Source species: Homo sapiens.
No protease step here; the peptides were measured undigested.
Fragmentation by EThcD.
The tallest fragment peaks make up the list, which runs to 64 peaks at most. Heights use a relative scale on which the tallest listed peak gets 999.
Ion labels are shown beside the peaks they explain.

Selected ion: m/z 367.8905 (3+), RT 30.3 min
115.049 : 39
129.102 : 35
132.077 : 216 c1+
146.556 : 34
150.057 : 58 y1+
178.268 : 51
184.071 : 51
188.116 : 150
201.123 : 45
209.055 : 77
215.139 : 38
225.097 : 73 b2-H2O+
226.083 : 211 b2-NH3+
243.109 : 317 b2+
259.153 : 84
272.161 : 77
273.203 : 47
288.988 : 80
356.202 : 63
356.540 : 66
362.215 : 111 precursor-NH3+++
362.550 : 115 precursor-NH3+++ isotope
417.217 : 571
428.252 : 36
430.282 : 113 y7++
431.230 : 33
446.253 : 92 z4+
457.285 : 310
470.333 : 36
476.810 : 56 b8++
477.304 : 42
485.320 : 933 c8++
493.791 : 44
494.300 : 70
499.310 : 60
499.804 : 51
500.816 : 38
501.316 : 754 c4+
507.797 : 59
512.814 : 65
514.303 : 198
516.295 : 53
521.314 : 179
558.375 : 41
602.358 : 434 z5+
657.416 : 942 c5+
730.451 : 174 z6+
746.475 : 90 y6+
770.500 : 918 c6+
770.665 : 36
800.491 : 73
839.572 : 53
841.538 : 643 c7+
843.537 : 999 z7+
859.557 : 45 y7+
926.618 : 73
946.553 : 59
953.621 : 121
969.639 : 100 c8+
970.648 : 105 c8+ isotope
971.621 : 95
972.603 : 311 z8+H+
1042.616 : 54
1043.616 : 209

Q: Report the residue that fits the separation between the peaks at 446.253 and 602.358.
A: A residue mass of 156.101, that of arginine (R), matches the observed gap of 156.105.

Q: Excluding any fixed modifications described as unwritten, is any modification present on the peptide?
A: No.

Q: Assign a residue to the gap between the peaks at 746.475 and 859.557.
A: The two peaks differ by 113.082; this matches leucine or isoleucine (L/I), residue mass 113.084.

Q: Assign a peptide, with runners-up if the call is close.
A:
- NQLKRIAKM (near certain, 99%)

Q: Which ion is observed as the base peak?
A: The annotation at m/z 843.537 is z7+, which stands for the last 7 residues (LKRIAKM), charge 1+.